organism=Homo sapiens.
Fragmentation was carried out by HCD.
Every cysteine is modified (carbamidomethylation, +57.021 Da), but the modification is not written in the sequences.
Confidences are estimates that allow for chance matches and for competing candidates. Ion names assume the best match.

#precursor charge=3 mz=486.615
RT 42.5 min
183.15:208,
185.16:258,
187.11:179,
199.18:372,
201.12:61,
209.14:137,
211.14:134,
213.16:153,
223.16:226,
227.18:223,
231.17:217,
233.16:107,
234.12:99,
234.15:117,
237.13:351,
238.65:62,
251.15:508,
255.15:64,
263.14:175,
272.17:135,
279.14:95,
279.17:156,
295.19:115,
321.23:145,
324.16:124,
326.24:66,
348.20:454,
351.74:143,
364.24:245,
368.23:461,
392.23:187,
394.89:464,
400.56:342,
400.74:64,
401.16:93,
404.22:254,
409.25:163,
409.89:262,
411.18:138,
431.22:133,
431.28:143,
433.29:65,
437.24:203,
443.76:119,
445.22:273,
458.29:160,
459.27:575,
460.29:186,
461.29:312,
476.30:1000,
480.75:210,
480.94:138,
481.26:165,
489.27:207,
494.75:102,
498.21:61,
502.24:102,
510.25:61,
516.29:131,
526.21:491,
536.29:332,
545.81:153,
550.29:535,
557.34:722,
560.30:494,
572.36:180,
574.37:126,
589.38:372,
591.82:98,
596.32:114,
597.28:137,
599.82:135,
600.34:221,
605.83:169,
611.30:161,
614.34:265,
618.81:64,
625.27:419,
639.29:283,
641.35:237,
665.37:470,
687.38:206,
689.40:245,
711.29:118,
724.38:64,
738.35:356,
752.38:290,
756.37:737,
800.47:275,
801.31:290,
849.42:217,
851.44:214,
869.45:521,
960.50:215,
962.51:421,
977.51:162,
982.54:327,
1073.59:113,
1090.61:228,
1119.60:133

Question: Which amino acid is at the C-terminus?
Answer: Leucine or isoleucine, i.e. L/I.

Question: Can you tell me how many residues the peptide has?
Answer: It has 12 residues.

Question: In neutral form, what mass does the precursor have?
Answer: It is 1456.823 Da, since (m/z − 1.00728) × 3 gives that value.

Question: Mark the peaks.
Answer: y2-H2O at 213.16; y2 at 231.17; b4^2 at 238.65; b5^2 at 295.19; b3-H2O at 321.23; int PLH at 348.20; b6^2 at 351.74; int LHL at 364.24; y3 at 368.23; b7-NH3^2 at 400.74; b7^2 at 409.25; int CIH at 411.18; b4-H2O at 458.29; b4-NH3 at 459.27; int PLHL at 461.29; b4 at 476.30; b8-NH3^2 at 480.75; prec-NH3^3 at 480.94; b8^2 at 489.27; int CIHV at 510.25; int DCIH at 526.21; b9^2 at 545.81; y9^2 at 560.30; b5-NH3 at 572.36; int PLHLL at 574.37; b5 at 589.38; b10-NH3^2 at 605.83; b10^2 at 614.34; y5 at 641.35; y11^2 at 665.37; int PLHLLD at 689.40; y6-H2O at 738.35; y6 at 756.37; b7-NH3 at 800.47; y7-H2O at 851.44; y7 at 869.45; b8-NH3 at 960.50; y8 at 982.54; b9-NH3 at 1073.59; b9 at 1090.61; y9 at 1119.60

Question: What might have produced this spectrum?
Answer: KPLHLLDCIHVL 99%

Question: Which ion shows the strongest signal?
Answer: m/z 476.30 is labelled b4, which refers to the first 4 residues (KPLH), charge 1+.

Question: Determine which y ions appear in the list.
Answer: y2, y3, y5, y6, y7, y8, y9 and y11.

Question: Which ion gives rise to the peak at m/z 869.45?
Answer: m/z 869.45 = y7; the last 7 residues (LDCIHVL), charge 1+.

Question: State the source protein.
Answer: Nuclear pore complex protein Nup155 (NUP155, O75694), residues 1319 to 1330.